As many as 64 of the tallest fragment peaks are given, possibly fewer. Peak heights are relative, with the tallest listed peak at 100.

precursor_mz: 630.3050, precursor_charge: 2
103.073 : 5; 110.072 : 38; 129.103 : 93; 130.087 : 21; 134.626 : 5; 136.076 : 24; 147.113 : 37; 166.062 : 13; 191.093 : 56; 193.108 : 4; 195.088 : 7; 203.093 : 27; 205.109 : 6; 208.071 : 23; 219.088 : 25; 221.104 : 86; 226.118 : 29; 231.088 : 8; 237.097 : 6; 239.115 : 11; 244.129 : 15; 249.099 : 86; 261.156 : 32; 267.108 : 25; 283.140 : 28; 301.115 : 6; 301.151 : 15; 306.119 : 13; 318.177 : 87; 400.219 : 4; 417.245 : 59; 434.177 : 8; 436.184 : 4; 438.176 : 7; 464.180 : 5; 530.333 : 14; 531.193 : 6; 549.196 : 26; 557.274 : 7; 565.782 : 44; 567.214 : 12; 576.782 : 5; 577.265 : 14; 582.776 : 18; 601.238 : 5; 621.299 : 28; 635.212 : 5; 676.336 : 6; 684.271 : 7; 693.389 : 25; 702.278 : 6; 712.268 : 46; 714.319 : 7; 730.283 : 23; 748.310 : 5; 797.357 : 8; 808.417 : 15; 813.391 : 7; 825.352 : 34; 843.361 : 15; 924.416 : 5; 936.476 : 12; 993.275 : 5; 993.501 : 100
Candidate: [Acetyl]-SHGQDYLVGNK (90%)
Modifications: acetylation on the N-terminus; Formula: C54H82N16O19; Calculated mass: 1258.5942 Da; Mass error: +1.0 ppm; Intensity explained: 69%; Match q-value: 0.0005; Precursor neutral mass: 1258.595 Da
Marked peaks:
103.073 : 5 [unassigned]; 110.072 : 38 [H immonium]; 129.103 : 93 [y1-H2O]; 130.087 : 21 [y1-NH3]; 134.626 : 5 [unassigned]; 136.076 : 24 [Y immonium]; 147.113 : 37 [y1]; 166.062 : 13 [unassigned]; 191.093 : 56 [unassigned]; 193.108 : 4 [unassigned]; 195.088 : 7 [int(HG)]; 203.093 : 27 [unassigned]; 205.109 : 6 [unassigned]; 208.071 : 23 [unassigned]; 219.088 : 25 [unassigned]; 221.104 : 86 [unassigned]; 226.118 : 29 [unassigned]; 231.088 : 8 [unassigned]; 237.097 : 6 [unassigned]; 239.115 : 11 [a2]; 244.129 : 15 [y2-NH3]; 249.099 : 86 [b2-H2O]; 261.156 : 32 [y2]; 267.108 : 25 [b2]; 283.140 : 28 [unassigned]; 301.115 : 6 [int(GQD)]; 301.151 : 15 [y3-NH3]; 306.119 : 13 [b3-H2O]; 318.177 : 87 [y3]; 400.219 : 4 [y4-NH3]; 417.245 : 59 [y4]; 434.177 : 8 [b4-H2O]; 436.184 : 4 [unassigned]; 438.176 : 7 [int(HGQD)]; 464.180 : 5 [int(GQDY)]; 530.333 : 14 [y5]; 531.193 : 6 [unassigned]; 549.196 : 26 [unassigned]; 557.274 : 7 [y10-NH3^2]; 565.782 : 44 [y10^2]; 567.214 : 12 [b5]; 576.782 : 5 [unassigned]; 577.265 : 14 [unassigned]; 582.776 : 18 [unassigned]; 601.238 : 5 [unassigned]; 621.299 : 28 [precursor-H2O^2]; 635.212 : 5 [unassigned]; 676.336 : 6 [unassigned]; 684.271 : 7 [unassigned]; 693.389 : 25 [y6]; 702.278 : 6 [a6]; 712.268 : 46 [b6-H2O]; 714.319 : 7 [unassigned]; 730.283 : 23 [b6]; 748.310 : 5 [unassigned]; 797.357 : 8 [unassigned]; 808.417 : 15 [y7]; 813.391 : 7 [unassigned]; 825.352 : 34 [b7-H2O]; 843.361 : 15 [b7]; 924.416 : 5 [b8-H2O]; 936.476 : 12 [y8]; 993.275 : 5 [unassigned]; 993.501 : 100 [y9]

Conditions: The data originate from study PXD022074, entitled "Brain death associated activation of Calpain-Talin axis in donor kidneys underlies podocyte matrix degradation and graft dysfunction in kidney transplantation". The sample analysed here came from Homo sapiens. Sample conditions: run type: fraction series; material: kidney cortex biopsy, pooled; fraction: gel slice 19. Proteins were subjected to digestion with trypsin. Instrument used: Q Exactive HF.